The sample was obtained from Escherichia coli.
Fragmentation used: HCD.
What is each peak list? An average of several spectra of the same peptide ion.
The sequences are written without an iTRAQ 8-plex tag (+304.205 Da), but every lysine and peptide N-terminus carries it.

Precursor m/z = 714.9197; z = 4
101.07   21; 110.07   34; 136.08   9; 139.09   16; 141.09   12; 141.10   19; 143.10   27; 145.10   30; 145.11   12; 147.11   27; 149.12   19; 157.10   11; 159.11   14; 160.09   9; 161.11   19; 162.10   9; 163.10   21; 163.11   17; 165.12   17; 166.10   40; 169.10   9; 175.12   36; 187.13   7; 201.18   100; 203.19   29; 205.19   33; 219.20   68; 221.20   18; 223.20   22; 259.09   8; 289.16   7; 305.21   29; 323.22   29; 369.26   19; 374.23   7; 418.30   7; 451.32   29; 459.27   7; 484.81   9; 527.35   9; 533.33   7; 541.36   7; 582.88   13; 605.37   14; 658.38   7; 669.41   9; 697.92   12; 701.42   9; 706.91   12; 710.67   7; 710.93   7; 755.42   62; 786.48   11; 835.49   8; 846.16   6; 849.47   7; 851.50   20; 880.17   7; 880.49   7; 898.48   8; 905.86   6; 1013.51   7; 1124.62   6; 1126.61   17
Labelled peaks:
175.12	y1 +R
289.16	y2 +N
459.27	y4 +AV
658.38	y6 +AQ
755.42	y7 +P
369.26	b1 2+ +K
484.81	b4 2+ +GSS
541.36	b5 2+ +L
605.37	b6 2+ +Q
669.41	b7 2+ +Q
697.92	b8 2+ +G
835.49	b10 2+ +FQ
701.42	b11 3+ +K
710.67	parent-NH3 4+
101.07	immonium Q
305.21	cleaved tag
710.93	parent-NH3 4+ iso1
Likeliest peptide: KGSSLQQGFQKPAQAVNR (prob. 99%)
Modifications: only the fixed ones
Matched intensity: 24%
Backbone bonds with an ion: 12 of 17
Stretches of unproven order: G2-S4, F9-Q10, A13-Q14, A15-V16